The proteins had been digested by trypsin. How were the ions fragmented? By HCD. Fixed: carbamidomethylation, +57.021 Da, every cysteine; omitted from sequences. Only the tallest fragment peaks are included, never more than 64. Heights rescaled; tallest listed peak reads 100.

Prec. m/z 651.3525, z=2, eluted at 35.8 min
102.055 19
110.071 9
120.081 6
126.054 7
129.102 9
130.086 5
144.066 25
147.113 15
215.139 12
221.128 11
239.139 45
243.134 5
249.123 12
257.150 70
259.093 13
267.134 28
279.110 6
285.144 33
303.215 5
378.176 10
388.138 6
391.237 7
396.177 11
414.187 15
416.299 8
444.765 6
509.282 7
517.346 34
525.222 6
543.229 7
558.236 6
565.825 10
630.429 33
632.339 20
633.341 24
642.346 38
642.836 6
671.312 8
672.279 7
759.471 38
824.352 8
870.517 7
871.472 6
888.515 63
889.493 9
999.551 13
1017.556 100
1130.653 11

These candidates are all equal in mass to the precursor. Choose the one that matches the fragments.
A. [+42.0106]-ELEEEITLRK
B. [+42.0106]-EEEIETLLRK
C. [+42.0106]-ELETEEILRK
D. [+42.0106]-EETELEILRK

A fits best. Matches (b and y ions) = 15 for A, 9 for B, 11 for C and 5 for D.

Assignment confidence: 99%
Peak labels:
- 1017.56: y8
- 257.15: a2
- 888.52: y7
- 759.47: y6
- 642.35: parent-H2O 2+
- 517.35: y4
- 285.14: b2
- 630.43: y5
- 267.13: b2-H2O
- 144.07: a1
- 102.06: imm(E)
- 147.11: y1
- 414.19: b3
- 999.55: y8-H2O
- 259.09: int EE
- 215.14: int IT
- 396.18: b3-H2O
- 565.83: y9 2+
- 129.10: y1-H2O
- 416.30: y3
- 543.23: b4
- 672.28: b5
- 509.28: y8 2+
- 388.14: int EEE
- 444.77: y7 2+
- 525.22: b4-H2O
- 642.84: parent-NH3 2+
- 303.22: y2
- 130.09: y1-NH3
- 243.13: int LE